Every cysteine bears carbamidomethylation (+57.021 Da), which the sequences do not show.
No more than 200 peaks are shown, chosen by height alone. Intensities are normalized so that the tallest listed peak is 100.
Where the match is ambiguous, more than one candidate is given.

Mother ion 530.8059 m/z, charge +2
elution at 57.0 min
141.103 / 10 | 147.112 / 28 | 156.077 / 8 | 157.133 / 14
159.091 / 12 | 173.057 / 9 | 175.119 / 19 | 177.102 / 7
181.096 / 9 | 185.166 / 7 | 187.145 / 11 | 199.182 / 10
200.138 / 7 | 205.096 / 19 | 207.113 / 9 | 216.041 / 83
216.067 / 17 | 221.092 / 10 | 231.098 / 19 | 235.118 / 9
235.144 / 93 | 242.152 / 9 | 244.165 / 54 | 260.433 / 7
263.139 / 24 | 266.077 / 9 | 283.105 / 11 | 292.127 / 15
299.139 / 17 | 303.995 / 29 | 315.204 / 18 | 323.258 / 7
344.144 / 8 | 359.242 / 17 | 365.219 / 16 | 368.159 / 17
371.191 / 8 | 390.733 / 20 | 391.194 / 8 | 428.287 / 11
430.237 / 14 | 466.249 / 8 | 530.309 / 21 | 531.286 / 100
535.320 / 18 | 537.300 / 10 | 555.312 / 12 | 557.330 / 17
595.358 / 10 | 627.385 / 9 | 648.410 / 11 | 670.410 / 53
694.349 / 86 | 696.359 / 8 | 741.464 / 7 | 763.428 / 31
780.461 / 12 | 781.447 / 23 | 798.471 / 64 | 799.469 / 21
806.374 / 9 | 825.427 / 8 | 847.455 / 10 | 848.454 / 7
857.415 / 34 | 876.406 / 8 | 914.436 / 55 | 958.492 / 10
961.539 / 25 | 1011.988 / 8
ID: VYQIELAPK (99%)
Chemical formula: C50H81N11O14
Calculated mass: 1059.5964 Da
Error: +0.8 ppm
Backbone bonds with an ion: 8 of 8
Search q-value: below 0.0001
Species: Bos taurus
Precursor neutral mass: 1059.597 Da
Residues whose order the peaks leave open: none
Ion assignments: 147.112 [y1], 235.144 [a2], 244.165 [y2], 263.139 [b2], 315.204 [y3], 371.191 [internal QIE], 390.733 [y7-H2O++], 391.194 [b3], 428.287 [y4], 557.330 [y5], 670.410 [y6], 780.461 [y7-H2O], 781.447 [y7-NH3], 798.471 [y7], 799.469 [y7 M+1], 961.539 [y8]
Probably co-isolated: FGYYGDALR/2 at m/z 531.26, with 175.119 [y1], 205.096 [b2], 359.242 [y3], 368.159 [b3], 531.286 [y5], 694.349 [y6], 857.415 [y7], 914.436 [y8]

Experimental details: Organism(s): Bos taurus. Experimental condition: material: hypothalamic arcuate nucleus. Protein digestion was performed with trypsin. Acquired on Q Exactive HF with HCD.